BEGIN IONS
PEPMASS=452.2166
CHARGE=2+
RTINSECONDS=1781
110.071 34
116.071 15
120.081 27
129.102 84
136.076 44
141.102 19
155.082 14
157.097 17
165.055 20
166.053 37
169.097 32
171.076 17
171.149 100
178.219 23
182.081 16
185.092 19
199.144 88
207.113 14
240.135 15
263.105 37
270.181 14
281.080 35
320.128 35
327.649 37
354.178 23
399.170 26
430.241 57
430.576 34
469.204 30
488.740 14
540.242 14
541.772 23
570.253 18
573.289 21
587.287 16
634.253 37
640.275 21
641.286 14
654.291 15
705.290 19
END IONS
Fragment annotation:
166.053 y(1)
281.080 y(2)
634.253 y(6)
705.290 y(7)
199.144 b(2)
270.181 b(3)
570.253 y(6)-CH4SO
641.286 y(7)-CH4SO
171.149 a(2)
240.135 int(APA)
354.178 int(PAGQ)
469.204 int(PAGQD)
Possible sequences:
* VVAPAGQDM(+15.99)	99%
Chemical formula: C37H62N10O14S
Calculated monoisotopic mass: 902.4168 Da
Intensity explained: 37%
Cleavages seen: 4 of 8
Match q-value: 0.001
From protein: Mediator of RNA polymerase II transcription subunit 18 (MED18, Q9BUE0)
Protein positions: 173-181
Neutral mass: 902.419 Da
Stretches of unproven order: P4-Q7

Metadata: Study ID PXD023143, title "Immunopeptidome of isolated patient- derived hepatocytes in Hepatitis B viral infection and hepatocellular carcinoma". Source organism: Homo sapiens. Sample conditions: extract: HLA-I bound peptides (immunoprecipitation). No protease was used to prepare these peptides. The peptide ions were fragmented by HCD; the mass spectrometer was Orbitrap Fusion Lumos.